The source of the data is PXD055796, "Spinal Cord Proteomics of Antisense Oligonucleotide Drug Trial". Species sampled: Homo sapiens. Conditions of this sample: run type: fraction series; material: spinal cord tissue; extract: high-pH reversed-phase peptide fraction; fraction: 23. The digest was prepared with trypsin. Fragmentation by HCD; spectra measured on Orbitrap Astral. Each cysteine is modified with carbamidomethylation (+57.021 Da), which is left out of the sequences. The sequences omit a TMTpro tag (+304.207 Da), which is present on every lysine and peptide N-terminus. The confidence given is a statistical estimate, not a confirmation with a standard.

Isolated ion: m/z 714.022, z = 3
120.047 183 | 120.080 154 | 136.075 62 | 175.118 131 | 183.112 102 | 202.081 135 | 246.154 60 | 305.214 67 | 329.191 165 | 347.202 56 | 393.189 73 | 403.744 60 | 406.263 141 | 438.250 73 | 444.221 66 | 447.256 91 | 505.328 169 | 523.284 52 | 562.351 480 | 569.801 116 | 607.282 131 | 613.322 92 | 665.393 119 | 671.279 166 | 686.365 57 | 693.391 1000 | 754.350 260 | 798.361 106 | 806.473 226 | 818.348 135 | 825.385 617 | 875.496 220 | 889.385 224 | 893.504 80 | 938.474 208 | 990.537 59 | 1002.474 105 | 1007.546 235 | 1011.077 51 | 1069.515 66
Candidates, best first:
1) TVGMLSNMIAFYDM[+15.9949]AR (99%)
Modifications: oxidation on M14
Formula: C87[13C]7H151N21[15N]2O27S3
Calculated mass: 2139.0487 Da
Explained intensity: 83%
Bonds covered: 14 of 15
Source protein: V-type proton ATPase catalytic subunit A (ATP6V1A, P38606)
Protein positions: 537-552
Observed mass: 2139.044 Da
Stretches of unproven order: Y12-D13
Peaks accounted for: Imm-F = 120.080, Imm-Y = 136.075, y1 = 175.118, int(SN) = 202.081, y2 = 246.154, cleaved tag = 305.214, y3-CH4SO = 329.191, y3 = 393.189, b1 = 406.263, y4-CH4SO = 444.221, b2 = 505.328, b3 = 562.351, y5-CH4SO = 607.282, a4 = 665.393, y5 = 671.279, b4 = 693.391, y6-CH4SO = 754.350, b5 = 806.473, y6 = 818.348, y7-CH4SO = 825.385, b6-H2O = 875.496, y7 = 889.385, b6 = 893.504, y8-CH4SO = 938.474, y8 = 1002.474, b7 = 1007.546, y9-CH4SO = 1069.515